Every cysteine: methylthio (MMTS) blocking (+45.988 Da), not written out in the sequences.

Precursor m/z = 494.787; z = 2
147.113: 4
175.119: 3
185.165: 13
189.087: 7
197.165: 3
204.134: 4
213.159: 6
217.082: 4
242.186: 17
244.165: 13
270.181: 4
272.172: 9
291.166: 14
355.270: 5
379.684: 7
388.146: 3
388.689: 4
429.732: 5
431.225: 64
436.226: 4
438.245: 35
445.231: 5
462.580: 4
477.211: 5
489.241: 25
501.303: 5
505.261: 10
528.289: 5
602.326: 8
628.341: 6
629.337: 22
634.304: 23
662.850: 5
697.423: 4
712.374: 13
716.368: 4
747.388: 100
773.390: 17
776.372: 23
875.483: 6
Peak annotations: 147.113 [y1 +K], 244.165 [y2 +P], 505.261 [y5 +SSS], 634.304 [y6 +E], 747.388 [y7 +L], 875.483 [y8 +K], 438.245 [y8++], 242.186 [b2 +LK], 355.270 [b3 +L], 429.732 [y8-NH3++]
Likeliest peptide: LKLESSSPK (prob. 99%)
Modifications: none | Formula: C43H77N11O15 | Monoisotopic mass: 987.5601 Da | Bonds covered: 6 of 8 | Precursor neutral mass: 987.559 Da
Probable second peptide in the scan: DTGNIGQER, charge 2, m/z 495.24; its peaks: 175.119 [y1], 217.082 [b2], 388.146 [b4], 489.241 [y4], 602.326 [y5], 716.368 [y6], 773.390 [y7]

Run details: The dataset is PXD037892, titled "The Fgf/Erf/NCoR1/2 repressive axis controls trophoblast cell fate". The material is from Mus musculus. Cleaved with trypsin. Precursor fragmentation: HCD.